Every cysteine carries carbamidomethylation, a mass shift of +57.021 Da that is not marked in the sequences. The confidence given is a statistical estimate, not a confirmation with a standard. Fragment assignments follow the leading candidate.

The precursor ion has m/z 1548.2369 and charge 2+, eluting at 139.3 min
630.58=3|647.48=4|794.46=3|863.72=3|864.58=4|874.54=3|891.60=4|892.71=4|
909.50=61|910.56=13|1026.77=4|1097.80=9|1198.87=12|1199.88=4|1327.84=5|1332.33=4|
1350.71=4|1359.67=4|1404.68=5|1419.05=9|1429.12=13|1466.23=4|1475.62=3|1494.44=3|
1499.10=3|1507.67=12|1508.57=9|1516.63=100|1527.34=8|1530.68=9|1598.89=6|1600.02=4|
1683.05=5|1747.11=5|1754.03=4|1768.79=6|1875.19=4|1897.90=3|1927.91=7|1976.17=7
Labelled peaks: [(863.72, "y8"), (1026.77, "y9"), (1097.80, "y10"), (1198.87, "y11"), (1327.84, "y12"), (1429.12, "y13"), (1598.89, "y15"), (1875.19, "y17"), (1976.17, "y18"), (647.48, "b6"), (794.46, "b7"), (909.50, "b8"), (1350.71, "b12"), (1897.90, "b17"), (1419.05, "b26^2"), (864.58, "y16-18^2"), (630.58, "b6-17"), (891.60, "b8-18"), (910.56, "b8 13C"), (1199.88, "y11 13C"), (1600.02, "y15 13C")]
Rank 1: GKENAFFDPNTEM[Oxidation]GLTETAYQFTAGVLK
Confidence in the match: high, 99%
Formula: C138H207N33O46S
Calculated mass: 3094.4594 Da
Error: -0.0 ppm
Matched intensity: 48%
Bonds covered: 14 of 27
Residues whose order the peaks leave open: G1-F6, P9-N10, G14-L15, Q21-V26, L27-K28

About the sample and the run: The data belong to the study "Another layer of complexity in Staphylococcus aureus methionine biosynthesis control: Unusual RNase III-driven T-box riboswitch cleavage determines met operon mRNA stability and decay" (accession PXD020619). Sample species: Staphylococcus aureus subsp. aureus str. Newman. Conditions of this sample: strain: Newman; material: cells; medium: chemically defined medium without methionine; treatment: methionine addition after methionine deprivation; dose: 10 mM methionine; time: 60 min after methionine addition; method: Orbitrap Elite, label-free. Proteins were digested with trypsin. Fragmentation | CID. Expect fragment mass errors of up to 0.5 m/z.